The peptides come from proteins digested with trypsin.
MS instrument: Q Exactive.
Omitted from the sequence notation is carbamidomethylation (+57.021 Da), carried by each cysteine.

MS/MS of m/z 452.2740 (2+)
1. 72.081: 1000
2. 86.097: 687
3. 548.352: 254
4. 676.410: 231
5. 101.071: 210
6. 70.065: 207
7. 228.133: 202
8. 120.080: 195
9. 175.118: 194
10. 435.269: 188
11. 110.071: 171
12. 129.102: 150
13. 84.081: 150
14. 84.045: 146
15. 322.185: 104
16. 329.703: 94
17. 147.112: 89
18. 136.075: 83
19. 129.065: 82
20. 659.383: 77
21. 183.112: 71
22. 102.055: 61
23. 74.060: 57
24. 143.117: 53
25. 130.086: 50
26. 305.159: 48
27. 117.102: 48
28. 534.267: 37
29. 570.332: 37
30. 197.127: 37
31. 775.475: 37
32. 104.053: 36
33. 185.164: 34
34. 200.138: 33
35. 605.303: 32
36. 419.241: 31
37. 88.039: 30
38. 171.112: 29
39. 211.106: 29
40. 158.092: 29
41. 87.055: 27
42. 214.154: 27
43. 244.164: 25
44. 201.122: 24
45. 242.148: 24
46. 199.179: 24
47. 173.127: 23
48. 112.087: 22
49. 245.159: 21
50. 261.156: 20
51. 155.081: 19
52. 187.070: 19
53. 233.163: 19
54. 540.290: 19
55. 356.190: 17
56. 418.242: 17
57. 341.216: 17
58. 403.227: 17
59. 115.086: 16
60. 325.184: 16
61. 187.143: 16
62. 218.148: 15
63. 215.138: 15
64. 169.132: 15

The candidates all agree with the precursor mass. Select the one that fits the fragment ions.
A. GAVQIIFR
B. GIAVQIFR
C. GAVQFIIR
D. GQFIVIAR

GAVQIIFR, listed as A. Matched ions (b and y): 9 for A, 6 for B, 7 for C and 1 for D.

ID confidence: secure, 99%
Peak annotations: y1 +R = 175.118; y2 +F = 322.185; y3 +I = 435.269; y4 +I = 548.352; y5 +Q = 676.410; y6 +V = 775.475; b2 +GA = 129.065; b3 +V = 228.133; b4 +Q = 356.190; y1-NH3 = 158.092; y2-NH3 = 305.159; y3-NH3 = 418.242; y5-NH3 = 659.383; a2 = 101.071; a3 = 200.138; internal AV-CO = 143.117; internal AV = 171.112; internal QI-CO = 214.154; internal IF-CO = 233.163; internal QI = 242.148; internal IF = 261.156; internal VQI = 341.216; Imm-V = 72.081; Imm-Q-NH3 = 84.045; Imm-L/I = 86.097; Imm-R-NH3 = 112.087; Imm-F = 120.080